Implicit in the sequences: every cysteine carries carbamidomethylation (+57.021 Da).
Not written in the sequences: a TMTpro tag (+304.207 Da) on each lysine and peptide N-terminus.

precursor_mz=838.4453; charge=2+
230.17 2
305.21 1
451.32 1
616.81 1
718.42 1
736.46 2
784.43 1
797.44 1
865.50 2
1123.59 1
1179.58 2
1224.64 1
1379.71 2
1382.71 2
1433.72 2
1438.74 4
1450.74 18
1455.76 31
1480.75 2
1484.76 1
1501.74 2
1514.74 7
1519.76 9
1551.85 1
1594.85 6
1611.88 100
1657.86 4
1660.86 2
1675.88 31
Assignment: M[Oxidation]TEEEREK
ID confidence: 0.90
Monoisotopic mass: 1674.8744 Da
Explained intensity: 17%
Cleavages seen: 5 of 7
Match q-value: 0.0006
Source protein: Selenide, water dikinase 1 (LOC103051552, A0A9F5J9B8)
Position in protein: 65-72
Species: Python bivittatus
Residues the ladder does not order: R6-E7
Matched peaks: {"1675.88": "prec", "865.50": "y4", "736.46": "y3", "451.32": "y1", "1123.59": "y6", "1224.64": "y7", "305.21": "tag ion"}

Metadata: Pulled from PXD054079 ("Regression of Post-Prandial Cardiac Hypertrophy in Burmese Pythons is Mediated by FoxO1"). Species sampled: Python bivittatus. The sample: material: heart ventricle tissue; mixed: pooled feeding timepoints (TMT multiplex). Digest: trypsin. Instrument = Q Exactive HF-X. The peak lists were processed by MaxQuant, which moves fragments of known charge to their 1+ m/z.